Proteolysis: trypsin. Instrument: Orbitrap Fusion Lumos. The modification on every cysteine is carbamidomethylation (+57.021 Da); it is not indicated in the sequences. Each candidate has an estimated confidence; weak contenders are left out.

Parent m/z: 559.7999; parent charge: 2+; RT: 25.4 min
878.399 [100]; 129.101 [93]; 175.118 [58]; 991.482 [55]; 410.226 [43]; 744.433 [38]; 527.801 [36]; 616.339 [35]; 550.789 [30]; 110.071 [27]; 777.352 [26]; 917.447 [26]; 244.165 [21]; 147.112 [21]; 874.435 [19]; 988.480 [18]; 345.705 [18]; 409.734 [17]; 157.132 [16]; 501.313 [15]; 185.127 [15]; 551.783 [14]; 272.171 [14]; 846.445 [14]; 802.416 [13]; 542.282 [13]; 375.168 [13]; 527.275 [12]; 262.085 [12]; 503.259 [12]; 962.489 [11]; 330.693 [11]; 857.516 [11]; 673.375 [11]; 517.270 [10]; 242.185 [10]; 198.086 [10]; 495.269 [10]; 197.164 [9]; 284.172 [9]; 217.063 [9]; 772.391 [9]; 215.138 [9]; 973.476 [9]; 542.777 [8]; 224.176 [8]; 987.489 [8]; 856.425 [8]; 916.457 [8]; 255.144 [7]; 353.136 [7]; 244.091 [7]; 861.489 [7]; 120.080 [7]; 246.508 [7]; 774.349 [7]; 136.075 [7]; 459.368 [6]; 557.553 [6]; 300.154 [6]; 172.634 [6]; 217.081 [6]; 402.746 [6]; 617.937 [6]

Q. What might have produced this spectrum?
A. {"M[+15.9949]NIKDIVNR": 0.98}

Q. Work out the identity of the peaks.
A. 175.12 [y1]; 744.43 [y6]; 527.80 [parent-CH4SO++]; 616.34 [y5]; 501.31 [y4]; 375.17 [b3]; 262.09 [b2]; 503.26 [b4]; 857.52 [y7]; 198.09 [b2-CH4SO]

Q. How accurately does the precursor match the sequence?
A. Computed m/z 559.8030, giving -5.5 ppm error.